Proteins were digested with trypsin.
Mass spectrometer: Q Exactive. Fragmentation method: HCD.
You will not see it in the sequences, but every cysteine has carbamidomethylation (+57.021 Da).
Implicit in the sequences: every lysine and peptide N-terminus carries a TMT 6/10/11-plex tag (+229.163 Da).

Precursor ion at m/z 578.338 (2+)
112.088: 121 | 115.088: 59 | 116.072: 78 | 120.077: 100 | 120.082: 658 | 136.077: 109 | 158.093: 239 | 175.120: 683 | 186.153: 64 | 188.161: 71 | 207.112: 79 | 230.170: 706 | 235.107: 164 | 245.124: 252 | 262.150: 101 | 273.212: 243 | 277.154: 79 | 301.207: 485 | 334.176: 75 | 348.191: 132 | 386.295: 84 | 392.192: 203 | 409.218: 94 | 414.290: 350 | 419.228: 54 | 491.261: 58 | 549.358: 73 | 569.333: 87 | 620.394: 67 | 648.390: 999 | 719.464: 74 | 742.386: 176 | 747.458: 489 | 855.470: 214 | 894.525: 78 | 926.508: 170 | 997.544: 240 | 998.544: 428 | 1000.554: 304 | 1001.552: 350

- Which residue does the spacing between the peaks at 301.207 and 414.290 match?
  It works out to 113.083, which fits leucine or isoleucine (L/I) (residue mass 113.084).

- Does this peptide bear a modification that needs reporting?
  No, none to report.

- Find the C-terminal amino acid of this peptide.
  Arginine, symbol R.

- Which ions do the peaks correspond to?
  m/z 112.088: imm(R-NH3)
m/z 120.082: imm(F)
m/z 136.077: imm(Y)
m/z 158.093: y1-NH3
m/z 175.120: y1
m/z 207.112: YA-CO internal
m/z 230.170: cleaved tag
m/z 235.107: YA internal
m/z 245.124: y2-NH3
m/z 262.150: y2
m/z 273.212: a1
m/z 277.154: LY internal
m/z 301.207: b1
m/z 334.176: YAV internal
m/z 348.191: LYA internal
m/z 386.295: a2
m/z 392.192: y3-NH3
m/z 409.218: y3
m/z 414.290: b2
m/z 491.261: y4-NH3
m/z 549.358: a3
m/z 569.333: prec-H2O 2+
m/z 620.394: a4
m/z 648.390: b4
m/z 719.464: a5
m/z 742.386: y6
m/z 747.458: b5
m/z 855.470: y7
m/z 894.525: b6

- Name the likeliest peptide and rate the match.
  ALYAVFSR
Probability: 0.99

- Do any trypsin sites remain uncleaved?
  No site was missed.

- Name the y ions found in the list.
  y1, y2, y3, y6 and y7.

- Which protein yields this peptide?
  Plexin-B2 (Plxnb2, B2RXS4), residues 293 to 300.